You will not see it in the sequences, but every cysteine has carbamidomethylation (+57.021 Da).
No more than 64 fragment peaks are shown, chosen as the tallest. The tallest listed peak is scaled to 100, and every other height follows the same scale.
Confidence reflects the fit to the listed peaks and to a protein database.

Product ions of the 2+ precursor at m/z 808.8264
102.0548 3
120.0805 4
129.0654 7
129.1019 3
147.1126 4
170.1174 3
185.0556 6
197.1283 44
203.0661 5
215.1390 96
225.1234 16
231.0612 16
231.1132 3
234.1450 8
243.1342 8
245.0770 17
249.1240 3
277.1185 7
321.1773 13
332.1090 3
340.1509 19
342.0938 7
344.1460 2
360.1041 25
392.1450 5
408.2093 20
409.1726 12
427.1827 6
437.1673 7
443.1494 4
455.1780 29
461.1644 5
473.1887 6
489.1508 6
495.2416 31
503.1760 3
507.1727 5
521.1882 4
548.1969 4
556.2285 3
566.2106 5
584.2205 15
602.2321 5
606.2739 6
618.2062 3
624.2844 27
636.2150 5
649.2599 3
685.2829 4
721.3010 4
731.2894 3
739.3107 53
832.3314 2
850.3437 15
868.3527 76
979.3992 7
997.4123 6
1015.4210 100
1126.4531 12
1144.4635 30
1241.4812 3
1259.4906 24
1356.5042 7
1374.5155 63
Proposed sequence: EIDDEFEDESSSSK (secure)
Error: +0.6 ppm
Share of listed intensity explained: 85%
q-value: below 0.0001
Protein match: Rieske domain-containing protein (KIW84_074573, A0A9D4VT61)
Protein positions: 73-86
Protein's organism: Pisum sativum
Precursor neutral mass: 1615.638 Da
Residues the ladder does not order: E1-I2
Fragment matches:
102.0548 3 a1
120.0805 4 imm(F)
129.0654 7 ?
129.1019 3 y1-H2O
147.1126 4 y1
170.1174 3 ?
185.0556 6 ?
197.1283 44 ?
203.0661 5 DD-CO internal
215.1390 96 a2
225.1234 16 b2-H2O
231.0612 16 DD internal
231.1132 3 ?
234.1450 8 y2
243.1342 8 b2
245.0770 17 DE internal
249.1240 3 EF-CO internal
277.1185 7 EF internal
321.1773 13 y3
332.1090 3 DES internal
340.1509 19 b3-H2O
342.0938 7 DDE-H2O internal
344.1460 2 IDD internal
360.1041 25 DDE internal
392.1450 5 DEF internal
408.2093 20 y4
409.1726 12 ?
427.1827 6 ?
437.1673 7 ?
443.1494 4 ?
455.1780 29 b4-H2O
461.1644 5 ?
473.1887 6 b4
489.1508 6 ?
495.2416 31 y5
503.1760 3 ?
507.1727 5 DDEF internal
521.1882 4 DEFE internal
548.1969 4 ?
556.2285 3 ?
566.2106 5 ?
584.2205 15 b5-H2O
602.2321 5 b5
606.2739 6 y6-H2O
618.2062 3 ?
624.2844 27 y6
636.2150 5 ?
649.2599 3 ?
685.2829 4 ?
721.3010 4 y7-H2O
731.2894 3 b6-H2O
739.3107 53 y7
832.3314 2 ?
850.3437 15 y8-H2O
868.3527 76 y8
979.3992 7 ?
997.4123 6 y9-H2O
1015.4210 100 y9
1126.4531 12 y10-H2O
1144.4635 30 y10
1241.4812 3 y11-H2O
1259.4906 24 y11
1356.5042 7 y12-H2O
1374.5155 63 y12

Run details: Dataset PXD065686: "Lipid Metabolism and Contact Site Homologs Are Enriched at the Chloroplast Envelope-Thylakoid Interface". The sample under study is from Lathyrus oleraceus. Conditions of this sample: material: chloroplast membrane fraction; extract: sucrose gradient membrane fraction, in-gel tryptic digest. enzyme=trypsin. Run on Orbitrap Eclipse.